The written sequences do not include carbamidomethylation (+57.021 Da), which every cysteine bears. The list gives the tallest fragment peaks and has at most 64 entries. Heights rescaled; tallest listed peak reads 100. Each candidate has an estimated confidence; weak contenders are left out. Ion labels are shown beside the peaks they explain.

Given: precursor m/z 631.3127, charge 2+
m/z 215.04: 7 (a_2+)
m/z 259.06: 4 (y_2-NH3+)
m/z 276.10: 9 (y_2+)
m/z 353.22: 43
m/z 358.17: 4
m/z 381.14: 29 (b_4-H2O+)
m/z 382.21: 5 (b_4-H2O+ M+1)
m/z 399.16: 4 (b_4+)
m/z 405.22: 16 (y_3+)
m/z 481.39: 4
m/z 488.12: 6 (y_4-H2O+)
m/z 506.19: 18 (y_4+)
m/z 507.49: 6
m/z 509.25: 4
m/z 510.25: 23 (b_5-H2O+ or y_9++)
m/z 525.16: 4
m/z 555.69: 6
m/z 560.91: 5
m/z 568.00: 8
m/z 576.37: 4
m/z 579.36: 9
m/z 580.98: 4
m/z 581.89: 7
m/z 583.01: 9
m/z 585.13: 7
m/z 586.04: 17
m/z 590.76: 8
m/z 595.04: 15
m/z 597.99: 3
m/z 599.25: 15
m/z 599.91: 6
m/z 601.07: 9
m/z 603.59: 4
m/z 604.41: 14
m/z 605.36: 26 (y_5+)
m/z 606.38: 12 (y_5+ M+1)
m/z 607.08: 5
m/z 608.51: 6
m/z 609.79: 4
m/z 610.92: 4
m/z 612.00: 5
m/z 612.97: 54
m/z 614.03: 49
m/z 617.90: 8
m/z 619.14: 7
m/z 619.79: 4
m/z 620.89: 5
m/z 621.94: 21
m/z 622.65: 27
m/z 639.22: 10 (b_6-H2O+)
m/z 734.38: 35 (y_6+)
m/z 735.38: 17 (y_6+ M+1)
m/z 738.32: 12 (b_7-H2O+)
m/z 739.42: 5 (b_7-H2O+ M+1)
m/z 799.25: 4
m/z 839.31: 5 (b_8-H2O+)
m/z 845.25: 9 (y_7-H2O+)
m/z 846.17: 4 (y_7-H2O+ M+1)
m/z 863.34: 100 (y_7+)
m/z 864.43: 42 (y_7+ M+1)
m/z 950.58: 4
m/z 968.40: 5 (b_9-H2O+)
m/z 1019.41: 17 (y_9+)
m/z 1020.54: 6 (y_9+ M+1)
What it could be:
  ELGVEEVTEEK (very strong, 99%)
Modifications: none | Elemental formula: C53H88N12O23 | Calculated mass: 1260.6085 Da | Share of listed intensity explained: 50% | Backbone bonds with an ion: 7 of 10 | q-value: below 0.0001 | Precursor neutral mass: 1260.611 Da | Order not fixed by the main ion series: E1-L2, G3-V4, E10-K11

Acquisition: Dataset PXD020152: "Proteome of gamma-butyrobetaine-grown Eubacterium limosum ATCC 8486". The sample comes from Eubacterium limosum. Recorded for this sample: strain: ATCC 8486; genome: CP019962.1; material: cells; treatment: gamma-butyrobetaine as growth substrate; dose: 50 mM; medium: defined anaerobic low salt medium. Protease: trypsin. Measurements were performed with Orbitrap Fusion as the instrument. Fragment masses are of low resolution, good to about 0.5 m/z.